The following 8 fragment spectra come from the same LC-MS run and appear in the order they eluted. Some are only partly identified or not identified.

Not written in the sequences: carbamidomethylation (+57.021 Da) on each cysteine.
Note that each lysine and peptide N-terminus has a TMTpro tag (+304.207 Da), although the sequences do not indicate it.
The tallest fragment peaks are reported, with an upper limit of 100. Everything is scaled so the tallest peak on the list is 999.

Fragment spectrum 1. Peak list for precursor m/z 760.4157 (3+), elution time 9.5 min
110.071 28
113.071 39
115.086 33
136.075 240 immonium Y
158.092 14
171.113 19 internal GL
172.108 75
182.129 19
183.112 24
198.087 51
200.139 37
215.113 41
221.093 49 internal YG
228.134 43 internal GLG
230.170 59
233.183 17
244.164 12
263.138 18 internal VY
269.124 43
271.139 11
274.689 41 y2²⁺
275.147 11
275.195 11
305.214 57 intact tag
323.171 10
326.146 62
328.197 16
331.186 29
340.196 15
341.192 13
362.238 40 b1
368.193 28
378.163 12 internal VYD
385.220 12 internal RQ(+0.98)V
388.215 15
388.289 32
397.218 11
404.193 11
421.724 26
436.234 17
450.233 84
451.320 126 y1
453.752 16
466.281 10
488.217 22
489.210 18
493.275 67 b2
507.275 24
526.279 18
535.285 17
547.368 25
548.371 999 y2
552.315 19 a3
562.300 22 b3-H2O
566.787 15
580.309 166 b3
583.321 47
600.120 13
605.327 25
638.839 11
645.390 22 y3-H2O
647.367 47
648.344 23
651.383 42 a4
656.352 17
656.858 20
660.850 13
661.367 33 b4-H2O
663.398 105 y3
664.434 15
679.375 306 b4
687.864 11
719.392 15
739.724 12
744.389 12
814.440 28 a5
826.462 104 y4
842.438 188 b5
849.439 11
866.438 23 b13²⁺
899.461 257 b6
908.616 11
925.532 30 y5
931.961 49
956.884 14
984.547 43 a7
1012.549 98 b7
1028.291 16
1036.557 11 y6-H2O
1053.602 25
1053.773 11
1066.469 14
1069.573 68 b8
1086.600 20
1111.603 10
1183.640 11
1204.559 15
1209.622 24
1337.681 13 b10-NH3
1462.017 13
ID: GMSVYGLGRQ(+0.98)VYDPK
Posterior probability: 90%
Not ruled out: none close
Mass error: -1.1 ppm; Measured neutral mass: 2278.225 Da

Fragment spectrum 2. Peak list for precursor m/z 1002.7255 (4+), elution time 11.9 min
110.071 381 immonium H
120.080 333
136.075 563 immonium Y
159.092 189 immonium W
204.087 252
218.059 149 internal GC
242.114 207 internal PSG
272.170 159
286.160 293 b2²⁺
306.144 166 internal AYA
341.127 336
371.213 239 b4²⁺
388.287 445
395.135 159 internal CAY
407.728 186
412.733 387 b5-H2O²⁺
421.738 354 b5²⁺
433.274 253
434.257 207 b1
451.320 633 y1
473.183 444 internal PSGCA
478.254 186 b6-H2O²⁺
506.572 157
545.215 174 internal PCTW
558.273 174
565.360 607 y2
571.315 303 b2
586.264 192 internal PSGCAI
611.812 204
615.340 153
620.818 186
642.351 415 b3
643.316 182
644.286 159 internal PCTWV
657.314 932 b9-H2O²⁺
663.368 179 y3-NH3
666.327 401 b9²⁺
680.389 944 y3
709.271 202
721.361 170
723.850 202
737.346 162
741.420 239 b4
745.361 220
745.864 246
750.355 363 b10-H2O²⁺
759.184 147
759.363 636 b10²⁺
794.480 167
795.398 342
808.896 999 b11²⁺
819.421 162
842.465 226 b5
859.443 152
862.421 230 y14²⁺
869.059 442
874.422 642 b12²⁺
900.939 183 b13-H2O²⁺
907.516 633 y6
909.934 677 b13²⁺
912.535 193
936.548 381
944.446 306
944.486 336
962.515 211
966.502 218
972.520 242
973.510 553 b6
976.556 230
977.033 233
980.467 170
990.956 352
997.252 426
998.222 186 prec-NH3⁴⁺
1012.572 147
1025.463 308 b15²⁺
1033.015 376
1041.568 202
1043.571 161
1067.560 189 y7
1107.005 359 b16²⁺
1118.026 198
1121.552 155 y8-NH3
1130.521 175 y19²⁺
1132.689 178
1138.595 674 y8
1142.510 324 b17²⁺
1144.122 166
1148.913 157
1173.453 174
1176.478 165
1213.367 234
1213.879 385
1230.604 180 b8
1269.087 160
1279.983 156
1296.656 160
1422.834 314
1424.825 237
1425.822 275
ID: EHAVTMPCTWVMACAYAPSGCAIACGGLDNK picked at isotope +1
Posterior probability: 99%
Not ruled out: none close
Measured neutral mass: 4006.873 Da (M+1 peak)

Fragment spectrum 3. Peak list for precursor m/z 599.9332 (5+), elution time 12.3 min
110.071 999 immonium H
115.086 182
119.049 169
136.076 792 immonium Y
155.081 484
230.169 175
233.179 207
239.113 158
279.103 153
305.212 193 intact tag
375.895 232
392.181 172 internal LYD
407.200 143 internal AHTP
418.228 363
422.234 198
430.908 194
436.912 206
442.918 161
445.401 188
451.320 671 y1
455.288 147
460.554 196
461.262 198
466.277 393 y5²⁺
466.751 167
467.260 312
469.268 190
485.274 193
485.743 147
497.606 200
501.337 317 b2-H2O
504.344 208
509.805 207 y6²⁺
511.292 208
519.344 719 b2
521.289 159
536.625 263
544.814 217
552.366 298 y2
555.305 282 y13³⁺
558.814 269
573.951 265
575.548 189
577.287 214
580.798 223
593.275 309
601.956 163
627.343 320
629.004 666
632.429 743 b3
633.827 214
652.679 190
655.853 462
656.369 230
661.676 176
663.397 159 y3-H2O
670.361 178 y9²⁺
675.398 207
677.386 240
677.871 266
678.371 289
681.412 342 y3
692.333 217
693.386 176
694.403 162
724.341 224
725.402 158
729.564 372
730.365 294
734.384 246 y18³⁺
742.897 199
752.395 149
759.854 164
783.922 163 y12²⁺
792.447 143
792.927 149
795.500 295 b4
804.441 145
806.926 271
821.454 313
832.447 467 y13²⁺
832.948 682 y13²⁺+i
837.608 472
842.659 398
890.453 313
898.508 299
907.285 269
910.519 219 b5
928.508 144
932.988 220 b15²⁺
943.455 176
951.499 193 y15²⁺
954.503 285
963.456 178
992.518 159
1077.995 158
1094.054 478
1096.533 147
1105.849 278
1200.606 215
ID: LTLYDIAHTPGVAADLSHIETK with a sodium ion in place of a proton (+21.982 Da) (unlocalised)
Posterior probability: 90%
Not ruled out: none close
Measured neutral mass: 2994.630 Da

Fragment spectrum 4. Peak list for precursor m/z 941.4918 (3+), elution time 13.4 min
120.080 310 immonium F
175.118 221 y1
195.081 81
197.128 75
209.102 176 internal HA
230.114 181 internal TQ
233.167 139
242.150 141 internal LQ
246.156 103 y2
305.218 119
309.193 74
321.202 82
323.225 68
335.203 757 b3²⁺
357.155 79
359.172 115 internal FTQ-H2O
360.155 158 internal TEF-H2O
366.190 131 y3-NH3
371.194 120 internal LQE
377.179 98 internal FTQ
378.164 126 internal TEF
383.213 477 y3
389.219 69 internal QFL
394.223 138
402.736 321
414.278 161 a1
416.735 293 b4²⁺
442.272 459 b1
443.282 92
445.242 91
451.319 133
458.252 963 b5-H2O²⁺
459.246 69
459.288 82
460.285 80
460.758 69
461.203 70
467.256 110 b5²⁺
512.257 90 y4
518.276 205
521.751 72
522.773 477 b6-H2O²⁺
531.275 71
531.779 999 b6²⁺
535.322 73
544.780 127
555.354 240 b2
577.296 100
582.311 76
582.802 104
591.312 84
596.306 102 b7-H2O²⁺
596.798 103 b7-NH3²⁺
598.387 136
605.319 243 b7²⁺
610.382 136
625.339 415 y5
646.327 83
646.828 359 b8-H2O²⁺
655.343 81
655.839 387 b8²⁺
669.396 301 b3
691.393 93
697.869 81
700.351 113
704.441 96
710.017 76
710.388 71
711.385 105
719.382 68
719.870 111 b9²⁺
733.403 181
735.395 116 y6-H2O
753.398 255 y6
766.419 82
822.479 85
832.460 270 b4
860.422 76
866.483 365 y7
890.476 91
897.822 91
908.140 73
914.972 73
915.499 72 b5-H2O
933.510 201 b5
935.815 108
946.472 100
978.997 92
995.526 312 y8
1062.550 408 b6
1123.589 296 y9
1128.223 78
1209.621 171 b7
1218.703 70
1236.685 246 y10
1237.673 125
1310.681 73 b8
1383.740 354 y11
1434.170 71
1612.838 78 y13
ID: HLNYTEFTQFLQELQLEHAR picked at isotope +1
Posterior probability: 99%
Not ruled out: none close
Measured neutral mass: 2821.454 Da (M+1 peak)

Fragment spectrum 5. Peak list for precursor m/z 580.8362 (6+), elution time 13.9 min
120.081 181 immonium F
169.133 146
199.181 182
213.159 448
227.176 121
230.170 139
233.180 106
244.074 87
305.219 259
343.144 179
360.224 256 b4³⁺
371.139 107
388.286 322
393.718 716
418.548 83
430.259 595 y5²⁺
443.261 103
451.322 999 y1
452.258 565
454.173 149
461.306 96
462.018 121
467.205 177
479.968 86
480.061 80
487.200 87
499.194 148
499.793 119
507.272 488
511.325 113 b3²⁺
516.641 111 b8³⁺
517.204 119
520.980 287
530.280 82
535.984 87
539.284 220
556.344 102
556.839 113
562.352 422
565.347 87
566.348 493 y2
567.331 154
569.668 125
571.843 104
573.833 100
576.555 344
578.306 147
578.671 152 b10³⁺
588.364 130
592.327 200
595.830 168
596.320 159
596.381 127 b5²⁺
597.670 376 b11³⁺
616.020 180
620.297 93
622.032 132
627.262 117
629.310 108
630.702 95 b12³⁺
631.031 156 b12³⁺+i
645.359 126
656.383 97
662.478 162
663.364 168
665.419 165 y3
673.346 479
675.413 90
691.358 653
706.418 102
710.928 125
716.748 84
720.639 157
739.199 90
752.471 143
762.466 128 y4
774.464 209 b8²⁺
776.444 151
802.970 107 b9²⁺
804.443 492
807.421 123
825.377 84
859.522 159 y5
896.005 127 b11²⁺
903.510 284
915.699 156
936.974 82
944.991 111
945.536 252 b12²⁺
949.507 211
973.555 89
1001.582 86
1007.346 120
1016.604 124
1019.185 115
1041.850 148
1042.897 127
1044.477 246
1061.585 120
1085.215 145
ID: KFHGILDQGEGVLIIFDEPPVDK picked at isotope +1
Posterior probability: 99%
Not ruled out: none close
Measured neutral mass: 3478.974 Da (M+1 peak)

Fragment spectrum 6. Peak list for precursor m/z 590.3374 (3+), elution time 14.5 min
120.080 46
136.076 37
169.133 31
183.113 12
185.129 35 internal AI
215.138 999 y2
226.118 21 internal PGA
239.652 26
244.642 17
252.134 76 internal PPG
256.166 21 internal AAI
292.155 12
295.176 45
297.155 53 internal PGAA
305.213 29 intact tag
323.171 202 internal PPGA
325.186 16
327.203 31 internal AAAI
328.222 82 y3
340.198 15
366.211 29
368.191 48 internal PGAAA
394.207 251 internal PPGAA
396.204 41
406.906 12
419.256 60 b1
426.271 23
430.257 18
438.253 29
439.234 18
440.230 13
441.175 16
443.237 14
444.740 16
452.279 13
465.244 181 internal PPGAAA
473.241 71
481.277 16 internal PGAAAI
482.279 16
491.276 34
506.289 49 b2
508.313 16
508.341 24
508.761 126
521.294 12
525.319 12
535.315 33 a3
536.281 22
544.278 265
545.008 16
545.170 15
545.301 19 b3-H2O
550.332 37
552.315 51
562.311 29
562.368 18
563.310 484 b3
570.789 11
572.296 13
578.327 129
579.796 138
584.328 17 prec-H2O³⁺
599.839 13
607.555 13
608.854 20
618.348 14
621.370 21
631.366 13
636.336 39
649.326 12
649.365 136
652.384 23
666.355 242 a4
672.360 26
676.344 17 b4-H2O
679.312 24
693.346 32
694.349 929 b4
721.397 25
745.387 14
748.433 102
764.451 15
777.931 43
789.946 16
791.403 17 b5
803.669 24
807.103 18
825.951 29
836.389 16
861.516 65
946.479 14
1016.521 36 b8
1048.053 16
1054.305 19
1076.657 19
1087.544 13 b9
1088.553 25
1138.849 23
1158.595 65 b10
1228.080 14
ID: NSGMPPGAAAIAVLPV
Posterior probability: 99%
Not ruled out: none close
Mass error: +1.5 ppm; Measured neutral mass: 1767.990 Da

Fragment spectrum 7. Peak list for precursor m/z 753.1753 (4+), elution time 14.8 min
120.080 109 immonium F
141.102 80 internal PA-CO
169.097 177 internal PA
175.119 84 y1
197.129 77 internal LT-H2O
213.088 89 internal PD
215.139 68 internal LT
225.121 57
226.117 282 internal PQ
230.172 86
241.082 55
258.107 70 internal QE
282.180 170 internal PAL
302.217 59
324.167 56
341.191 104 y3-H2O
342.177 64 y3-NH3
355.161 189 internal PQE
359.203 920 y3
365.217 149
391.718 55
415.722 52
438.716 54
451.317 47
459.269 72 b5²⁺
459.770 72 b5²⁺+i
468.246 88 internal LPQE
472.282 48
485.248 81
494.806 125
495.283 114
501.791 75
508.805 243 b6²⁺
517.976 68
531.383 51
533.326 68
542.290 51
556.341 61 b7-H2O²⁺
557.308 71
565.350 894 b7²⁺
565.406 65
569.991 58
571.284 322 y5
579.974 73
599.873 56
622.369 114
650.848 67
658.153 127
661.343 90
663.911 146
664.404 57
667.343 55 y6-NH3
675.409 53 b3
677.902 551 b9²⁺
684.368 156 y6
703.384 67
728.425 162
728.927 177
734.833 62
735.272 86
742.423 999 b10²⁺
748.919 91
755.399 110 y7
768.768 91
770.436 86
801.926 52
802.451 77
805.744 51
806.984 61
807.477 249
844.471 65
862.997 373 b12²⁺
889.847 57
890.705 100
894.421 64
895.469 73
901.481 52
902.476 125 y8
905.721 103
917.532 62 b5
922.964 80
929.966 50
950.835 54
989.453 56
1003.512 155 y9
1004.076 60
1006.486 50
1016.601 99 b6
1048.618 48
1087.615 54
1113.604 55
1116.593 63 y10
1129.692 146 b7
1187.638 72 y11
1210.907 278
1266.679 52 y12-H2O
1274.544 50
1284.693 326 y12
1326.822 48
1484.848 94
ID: RVDIEVLPQELQPALTFALPDPSR picked at isotope +1
Posterior probability: 99%
Not ruled out: none close
Measured neutral mass: 3008.672 Da (M+1 peak)

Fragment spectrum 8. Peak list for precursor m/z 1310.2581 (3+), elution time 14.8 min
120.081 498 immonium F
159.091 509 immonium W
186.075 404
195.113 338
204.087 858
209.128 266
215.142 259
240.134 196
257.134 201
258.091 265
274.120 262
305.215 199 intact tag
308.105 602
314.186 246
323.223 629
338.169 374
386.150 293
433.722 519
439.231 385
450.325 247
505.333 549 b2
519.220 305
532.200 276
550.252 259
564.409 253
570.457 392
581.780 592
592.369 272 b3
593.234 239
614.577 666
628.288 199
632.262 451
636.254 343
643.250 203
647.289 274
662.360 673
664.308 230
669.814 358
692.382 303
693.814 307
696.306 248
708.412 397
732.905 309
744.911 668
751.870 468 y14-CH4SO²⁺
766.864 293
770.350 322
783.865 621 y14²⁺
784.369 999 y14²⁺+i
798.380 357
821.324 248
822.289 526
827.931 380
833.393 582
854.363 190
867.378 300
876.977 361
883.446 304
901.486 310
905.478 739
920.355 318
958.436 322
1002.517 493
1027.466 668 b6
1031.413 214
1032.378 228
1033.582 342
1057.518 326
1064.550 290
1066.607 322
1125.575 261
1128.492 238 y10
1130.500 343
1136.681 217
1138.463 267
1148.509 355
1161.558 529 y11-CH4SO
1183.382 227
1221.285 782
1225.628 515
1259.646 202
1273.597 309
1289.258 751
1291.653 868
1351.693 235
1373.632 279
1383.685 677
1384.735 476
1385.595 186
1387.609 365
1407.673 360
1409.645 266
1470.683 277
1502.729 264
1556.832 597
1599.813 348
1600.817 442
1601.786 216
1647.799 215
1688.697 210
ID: TVSDCCPDFWDFCLGVPPPFPPIQGCM(+15.99)HGGR picked at isotope +2
Posterior probability: 35%
Not ruled out: none close
Measured neutral mass: 3927.752 Da (M+2 peak)

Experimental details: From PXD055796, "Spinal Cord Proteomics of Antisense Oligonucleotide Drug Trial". Sample from Homo sapiens. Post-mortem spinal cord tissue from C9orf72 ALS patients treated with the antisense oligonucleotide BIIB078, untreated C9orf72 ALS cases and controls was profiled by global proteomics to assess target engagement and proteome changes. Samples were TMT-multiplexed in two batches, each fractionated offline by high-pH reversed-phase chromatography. Sample conditions: run type: fraction series; material: spinal cord tissue; extract: high-pH reversed-phase peptide fraction; fraction: 05. Proteolysis was carried out with trypsin. The instrument was Orbitrap Astral, and the fragmentation method was HCD.